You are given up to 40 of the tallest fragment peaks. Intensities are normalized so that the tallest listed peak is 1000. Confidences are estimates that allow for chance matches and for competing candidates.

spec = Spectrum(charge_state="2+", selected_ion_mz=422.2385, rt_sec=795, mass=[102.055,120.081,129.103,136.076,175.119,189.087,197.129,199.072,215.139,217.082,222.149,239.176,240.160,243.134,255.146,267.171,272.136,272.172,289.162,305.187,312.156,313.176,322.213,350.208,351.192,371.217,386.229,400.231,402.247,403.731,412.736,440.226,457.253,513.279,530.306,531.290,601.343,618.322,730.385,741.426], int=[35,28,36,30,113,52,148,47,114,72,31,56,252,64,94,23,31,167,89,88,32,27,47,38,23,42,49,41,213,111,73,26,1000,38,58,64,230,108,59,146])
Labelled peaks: 175.12 -> y1, 530.31 -> y5, 601.34 -> y6, 730.39 -> y7, 243.13 -> b2, 513.28 -> y5-NH3, 215.14 -> a2, 102.06 -> imm E
Peptide candidates:
- LEAGLQGR - 98%
PTMs: none | Chemical formula: C35H62N12O12 | Calculated monoisotopic mass: 842.4610 Da | Intensity explained: 18% | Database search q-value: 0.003 | Source protein: N-acetylmuramoyl-L-alanine amidase (PGLYRP2, Q96PD5) | Residues: 128-135 | Observed mass: 842.462 Da | Specificity: one end was not made by the enzyme | Order not shown by the fragments: G4-G7

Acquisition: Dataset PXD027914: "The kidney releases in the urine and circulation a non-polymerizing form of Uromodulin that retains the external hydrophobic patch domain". The sample was obtained from Homo sapiens. Experimental condition: method: Orbitrap Fusion Lumos, trypsin digest, EThcD. Peptides were produced with trypsin as the protease. How were the ions fragmented? By HCD.